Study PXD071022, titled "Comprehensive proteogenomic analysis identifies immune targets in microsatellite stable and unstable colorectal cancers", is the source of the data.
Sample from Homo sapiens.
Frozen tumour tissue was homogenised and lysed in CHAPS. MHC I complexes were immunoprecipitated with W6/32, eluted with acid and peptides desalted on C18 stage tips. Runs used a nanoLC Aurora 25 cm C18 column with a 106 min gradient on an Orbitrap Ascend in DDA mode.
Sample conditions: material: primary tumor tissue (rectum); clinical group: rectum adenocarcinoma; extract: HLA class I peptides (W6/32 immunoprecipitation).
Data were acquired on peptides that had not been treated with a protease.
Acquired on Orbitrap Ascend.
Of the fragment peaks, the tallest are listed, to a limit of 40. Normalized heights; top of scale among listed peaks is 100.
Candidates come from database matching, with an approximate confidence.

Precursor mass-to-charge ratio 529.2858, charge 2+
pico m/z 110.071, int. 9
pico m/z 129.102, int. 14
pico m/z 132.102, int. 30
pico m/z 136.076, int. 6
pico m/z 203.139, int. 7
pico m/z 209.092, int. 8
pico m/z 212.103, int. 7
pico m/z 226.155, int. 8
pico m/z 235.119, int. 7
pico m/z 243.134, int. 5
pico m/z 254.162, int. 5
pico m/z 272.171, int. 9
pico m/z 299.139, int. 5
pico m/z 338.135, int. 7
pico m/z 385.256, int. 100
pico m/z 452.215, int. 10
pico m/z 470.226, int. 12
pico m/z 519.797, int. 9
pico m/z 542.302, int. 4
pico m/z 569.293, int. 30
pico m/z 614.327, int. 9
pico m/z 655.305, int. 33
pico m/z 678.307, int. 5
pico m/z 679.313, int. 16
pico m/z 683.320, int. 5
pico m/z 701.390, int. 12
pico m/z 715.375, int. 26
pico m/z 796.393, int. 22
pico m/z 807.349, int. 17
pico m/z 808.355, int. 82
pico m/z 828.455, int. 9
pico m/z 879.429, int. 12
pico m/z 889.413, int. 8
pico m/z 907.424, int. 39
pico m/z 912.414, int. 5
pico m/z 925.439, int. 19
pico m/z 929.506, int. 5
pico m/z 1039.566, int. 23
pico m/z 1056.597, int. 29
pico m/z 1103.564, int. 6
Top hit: QTITNDPRL
Confidence in the match: 99%
Runners-up: n/a
PTMs: none
Monoisotopic mass: 1056.5564 Da
Matched intensity: 32%
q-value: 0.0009
Source protein: Collagen alpha-3(VI) chain (COL6A3, P12111)
Protein positions: 1584-1592
Order not fixed by the main ion series: N5-D6, P7-R8
Marked peaks: y(3) = 385.26; b(6)-18 = 655.31; y(1) = 132.10; y(6) = 715.38; y(7) = 828.46; y(5) = 614.33; b(2)-18 = 212.10; y(8) = 929.51